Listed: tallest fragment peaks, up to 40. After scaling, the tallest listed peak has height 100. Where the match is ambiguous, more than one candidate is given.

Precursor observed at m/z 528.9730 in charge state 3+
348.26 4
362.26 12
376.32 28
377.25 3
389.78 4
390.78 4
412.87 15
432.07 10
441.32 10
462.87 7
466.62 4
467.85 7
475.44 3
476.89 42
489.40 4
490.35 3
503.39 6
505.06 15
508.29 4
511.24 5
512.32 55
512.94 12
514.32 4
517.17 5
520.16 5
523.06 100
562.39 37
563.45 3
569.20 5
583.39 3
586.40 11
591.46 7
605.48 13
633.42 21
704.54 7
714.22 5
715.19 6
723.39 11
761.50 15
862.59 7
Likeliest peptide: (+229.16)-WGIHTGAAWK(+229.16)
Estimated probability: 99%
Mods: a TMT 6/10/11-plex tag on the N-terminus and a TMT 6/10/11-plex tag on K10
Elemental formula: C70[13C]8H115N17[15N]2O16
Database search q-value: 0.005
Taxon: Homo sapiens
Interpreted peaks:
- 362.26: b4^2
- 376.32: y1
- 377.25: y1+i
- 412.87: b5^2
- 432.07: y6^2
- 441.32: b6^2
- 476.89: b7^2
- 512.32: b8^2
- 523.06: prec-H2O^3
- 562.39: y2
- 563.45: y2+i
- 586.40: b3
- 605.48: b9^2
- 633.42: y3
- 704.54: y4
- 723.39: b4
- 761.50: y5
- 862.59: y6

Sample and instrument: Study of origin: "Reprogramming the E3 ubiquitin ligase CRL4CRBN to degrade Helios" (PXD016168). The sample material stems from Homo sapiens. Experimental condition: run type: fraction series; strain: Jurkat; material: cells; health: T-cell acute lymphoblastic leukemia cell line; time: 4 hours; tmt channels: vehicle (DMSO) x3, ALV1 1 µM, ALV2 1 µM; fraction: 23. The proteins underwent trypsin digestion. Instrument: Orbitrap Fusion Lumos, CID. Fragment masses are of low resolution, good to about 0.5 m/z.